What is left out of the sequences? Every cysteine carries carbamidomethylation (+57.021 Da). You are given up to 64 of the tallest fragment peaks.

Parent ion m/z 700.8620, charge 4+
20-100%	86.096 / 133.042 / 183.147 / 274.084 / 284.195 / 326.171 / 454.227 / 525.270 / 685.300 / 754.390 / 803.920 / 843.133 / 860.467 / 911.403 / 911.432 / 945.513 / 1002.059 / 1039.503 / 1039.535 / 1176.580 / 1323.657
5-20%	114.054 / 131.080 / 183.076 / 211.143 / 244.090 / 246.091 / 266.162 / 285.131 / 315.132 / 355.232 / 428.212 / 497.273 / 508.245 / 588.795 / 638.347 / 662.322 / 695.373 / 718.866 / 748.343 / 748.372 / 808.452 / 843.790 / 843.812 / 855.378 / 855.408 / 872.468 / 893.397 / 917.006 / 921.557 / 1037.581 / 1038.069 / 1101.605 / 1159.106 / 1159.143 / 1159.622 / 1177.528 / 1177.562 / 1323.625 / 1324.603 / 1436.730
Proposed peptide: (+42.01)-ACPLDQAIGLLVAIFHKYSGREGDK 99%
Modified residues: acetylation on the N-terminus | Formula: C125H198N34O37S | Monoisotopic mass: 2799.4378 Da | Explained intensity: 73% | Measured neutral mass: 2799.419 Da | Residues whose order the peaks leave open: P3-L4, S19-K25
Peak annotations:
y7	748.372
y9	1039.503
y10	1176.580
y10++	588.795
y11	1323.657
y11++	662.322
y12	1436.730
y12++	718.866
y13++	754.390
y14++	803.920
y15++	860.467
y16++	917.006
y18++	1002.059
y19++	1037.581
y20++	1101.605
y21++	1159.106
y23+++	843.133
b1	114.054
b2	274.084
b8	911.432
b17++	945.513
y8-H2O	893.397
b16-H2O++	872.468
a2	246.091
internal-PL	211.143
internal-HK	266.162
internal-IGL	284.195
internal-DQA	315.132
internal-PLD	326.171
internal-AIGL	355.232
internal-LDQA	428.212
internal-PLDQ	454.227
internal-PLDQA	525.270
internal-PLDQAI	638.347
imm. L/I	86.096
imm. C(cam)	133.042

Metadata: The origin of the sample is Homo sapiens. Digestion enzyme: trypsin. Mass spectrometer: TripleTOF 5600.